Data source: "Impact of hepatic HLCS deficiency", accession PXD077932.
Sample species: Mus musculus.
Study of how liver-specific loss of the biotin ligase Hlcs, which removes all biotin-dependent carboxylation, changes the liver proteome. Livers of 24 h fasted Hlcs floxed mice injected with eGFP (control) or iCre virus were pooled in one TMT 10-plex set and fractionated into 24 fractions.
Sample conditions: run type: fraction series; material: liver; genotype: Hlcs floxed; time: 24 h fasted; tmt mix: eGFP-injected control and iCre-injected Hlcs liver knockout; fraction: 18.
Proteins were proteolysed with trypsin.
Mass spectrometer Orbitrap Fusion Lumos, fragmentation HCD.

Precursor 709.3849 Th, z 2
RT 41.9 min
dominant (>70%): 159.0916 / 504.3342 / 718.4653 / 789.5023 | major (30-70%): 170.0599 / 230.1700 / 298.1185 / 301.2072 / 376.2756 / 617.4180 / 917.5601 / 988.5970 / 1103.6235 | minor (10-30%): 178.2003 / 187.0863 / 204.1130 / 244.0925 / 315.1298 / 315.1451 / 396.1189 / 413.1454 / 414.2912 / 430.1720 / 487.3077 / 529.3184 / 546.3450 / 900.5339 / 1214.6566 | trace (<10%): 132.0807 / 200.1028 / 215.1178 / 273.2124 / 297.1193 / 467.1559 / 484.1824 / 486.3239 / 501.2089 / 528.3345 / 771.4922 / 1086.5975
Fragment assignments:
y5+ 789.5023
imm W 159.0916
y4+ 718.4653
y2+ 504.3342
y1+ 376.2756
y3+ 617.4180
tag ion 230.1700
y8+ 1103.6235
y6+ 917.5601
b2-NH3+ 298.1185
y7+ 988.5970
b3-NH3+ 413.1454
y2-NH3+ 487.3077
y6-NH3+ 900.5339
internal QDA 315.1298
b3+ 430.1720
b2+ 315.1451
y9-NH3+ 1214.6566
internal QD 244.0925
internal AQ 200.1028
b4+ 501.2089
b4-NH3+ 484.1824
y5-H2O+ 771.4922
y2-H2O+ 486.3239
y8-NH3+ 1086.5975
Top candidate: WQDAQATLQK(+229.16) (prob. 99%)
Molecular formula: C60[13C]4H101N16[15N]O19
Precursor error: -0.8 ppm
Matched intensity: 78%
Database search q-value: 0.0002
Protein: Sorting nexin-1 (Snx1, Q9WV80)
Location: 420-429
Neutral mass: 1416.755 Da
Residues the ladder does not order: W1-Q2